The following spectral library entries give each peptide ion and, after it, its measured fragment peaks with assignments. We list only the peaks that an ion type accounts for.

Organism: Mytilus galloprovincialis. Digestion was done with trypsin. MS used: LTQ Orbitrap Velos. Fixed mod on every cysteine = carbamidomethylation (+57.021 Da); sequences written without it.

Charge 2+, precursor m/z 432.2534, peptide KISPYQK
[
129.102 -- 100 <y1-H2O>
130.086 -- 16 <y1-NH3>
136.076 -- 70 <immonium Y>
147.113 -- 25 <y1>
157.097 -- 53 <internal SP-CO>
167.081 -- 7 <internal SP-H2O>
173.128 -- 4 <internal IS-CO>
183.113 -- 4 <internal IS-H2O>
185.092 -- 42 <internal SP>
201.123 -- 4 <internal IS>
214.191 -- 9 <a2>
224.176 -- 16 <b2-H2O>
225.160 -- 12 <b2-NH3>
233.128 -- 64 <internal PY-CO>
242.186 -- 12 <b2>
257.161 -- 35 <y2-H2O>
258.145 -- 59 <y2-NH3>
261.123 -- 30 <internal PY>
275.171 -- 17 <y2>
292.129 -- 10 <internal YQ>
301.223 -- 4 <a3>
312.191 -- 9 <b3-NH3>
329.218 -- 10 <b3>
330.145 -- 16 <internal SPY-H2O>
348.155 -- 16 <internal SPY>
389.182 -- 17 <internal PYQ>
423.740 -- 42 <parent-NH3 2+>
426.272 -- 4 <b4>
438.234 -- 13 <y3>
476.213 -- 9 <internal SPYQ>
518.259 -- 4 <y4-NH3>
535.286 -- 33 <y4>
589.340 -- 7 <b5>
604.308 -- 7 <y5-H2O>
605.298 -- 5 <y5-NH3>
622.320 -- 87 <y5>
700.372 -- 4 <b6-NH3>
717.391 -- 6 <b6>
735.403 -- 49 <y6>
]
Conf.: 99%